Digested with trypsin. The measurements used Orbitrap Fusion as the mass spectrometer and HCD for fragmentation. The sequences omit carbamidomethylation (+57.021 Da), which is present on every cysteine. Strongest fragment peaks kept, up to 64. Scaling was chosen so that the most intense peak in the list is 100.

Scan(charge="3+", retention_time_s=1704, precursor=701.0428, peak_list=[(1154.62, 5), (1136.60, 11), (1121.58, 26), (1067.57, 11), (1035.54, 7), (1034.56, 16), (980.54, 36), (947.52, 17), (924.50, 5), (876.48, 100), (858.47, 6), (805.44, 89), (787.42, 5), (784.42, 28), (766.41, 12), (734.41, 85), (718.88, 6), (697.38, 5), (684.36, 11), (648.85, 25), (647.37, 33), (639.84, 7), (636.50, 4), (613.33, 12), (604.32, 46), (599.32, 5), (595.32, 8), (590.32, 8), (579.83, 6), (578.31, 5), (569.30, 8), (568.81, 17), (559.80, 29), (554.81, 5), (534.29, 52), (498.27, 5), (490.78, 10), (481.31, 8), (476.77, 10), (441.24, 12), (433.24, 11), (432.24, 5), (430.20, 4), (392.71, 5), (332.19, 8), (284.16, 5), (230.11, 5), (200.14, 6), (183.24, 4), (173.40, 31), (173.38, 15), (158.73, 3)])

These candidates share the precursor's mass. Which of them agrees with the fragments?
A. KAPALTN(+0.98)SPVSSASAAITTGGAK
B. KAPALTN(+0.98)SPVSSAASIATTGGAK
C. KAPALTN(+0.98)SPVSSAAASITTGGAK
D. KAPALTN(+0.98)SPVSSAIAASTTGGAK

C; KAPALTN(+0.98)SPVSSAAASITTGGAK. Matched b and y ions by option: 19 for A, 20 for B, 23 for C and 18 for D.

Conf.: good
Fragment matches:
b2+ 200.14
int. SAA 230.11
int. SPV 284.16
y4+ 332.19
b8++ 392.71
b9-H2O++ 432.24
y5+ 433.24
b9++ 441.24
b5+ 481.31
b10++ 490.78
y6+ 534.29
b12-H2O++ 568.81
b12-NH3++ 569.30
b13-H2O++ 604.32
b13++ 613.33
b14-H2O++ 639.84
y7+ 647.37
b14++ 648.85
b15++ 684.36
b7+ 697.38
b16-H2O++ 718.88
y8+ 734.41
b8-H2O+ 766.41
b8+ 784.42
y9-H2O+ 787.42
y9+ 805.44
y10-H2O+ 858.47
y10+ 876.48
y11+ 947.52
b10+ 980.54
y12+ 1034.56
b11+ 1067.57
y13+ 1121.58
b12-H2O+ 1136.60
b12+ 1154.62